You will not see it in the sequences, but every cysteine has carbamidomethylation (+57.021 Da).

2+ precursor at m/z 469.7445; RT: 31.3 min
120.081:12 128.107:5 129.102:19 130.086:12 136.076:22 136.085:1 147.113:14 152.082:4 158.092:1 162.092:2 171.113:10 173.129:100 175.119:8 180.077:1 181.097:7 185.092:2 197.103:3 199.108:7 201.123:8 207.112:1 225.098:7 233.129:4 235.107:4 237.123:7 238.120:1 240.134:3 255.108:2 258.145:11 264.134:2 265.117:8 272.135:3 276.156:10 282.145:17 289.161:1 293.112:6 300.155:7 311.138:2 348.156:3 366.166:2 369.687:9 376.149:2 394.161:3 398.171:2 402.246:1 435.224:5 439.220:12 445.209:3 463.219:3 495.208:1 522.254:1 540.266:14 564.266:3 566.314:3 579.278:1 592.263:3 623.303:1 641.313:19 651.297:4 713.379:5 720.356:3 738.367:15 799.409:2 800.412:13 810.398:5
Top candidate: SLPTTYEK (prob. 0.99)
Modifications: none; Cleavages seen: 6 of 7; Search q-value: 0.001; Measured neutral mass: 937.474 Da
Peaks accounted for:
120.081 12 ?
128.107 5 ?
129.102 19 y1-H2O
130.086 12 y1-NH3
136.076 22 Y immonium
136.085 1 ?
147.113 14 y1
152.082 4 ?
158.092 1 ?
162.092 2 ?
171.113 10 int. PT-CO
173.129 100 a2
175.119 8 ?
180.077 1 ?
181.097 7 int. PT-H2O
185.092 2 ?
197.103 3 ?
199.108 7 int. PT
201.123 8 b2
207.112 1 ?
225.098 7 ?
233.129 4 ?
235.107 4 ?
237.123 7 int. TY-CO
238.120 1 ?
240.134 3 ?
255.108 2 ?
258.145 11 y2-H2O
264.134 2 ?
265.117 8 int. TY
272.135 3 ?
276.156 10 y2
282.145 17 int. PTT-H2O
289.161 1 ?
293.112 6 int. YE
300.155 7 int. PTT
311.138 2 ?
348.156 3 int. TTY-H2O
366.166 2 int. TTY
369.687 9 y6++
376.149 2 int. TYE-H2O
394.161 3 int. TYE
398.171 2 ?
402.246 1 ?
435.224 5 ?
439.220 12 y3
445.209 3 ?
463.219 3 int. PTTY
495.208 1 int. TTYE
522.254 1 y4-H2O
540.266 14 y4
564.266 3 ?
566.314 3 ?
579.278 1 ?
592.263 3 int. PTTYE
623.303 1 y5-H2O
641.313 19 y5
651.297 4 ?
713.379 5 ?
720.356 3 y6-H2O
738.367 15 y6
799.409 2 ?
800.412 13 ?
810.398 5 ?

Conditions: Enzyme: trypsin. The data come from Q Exactive.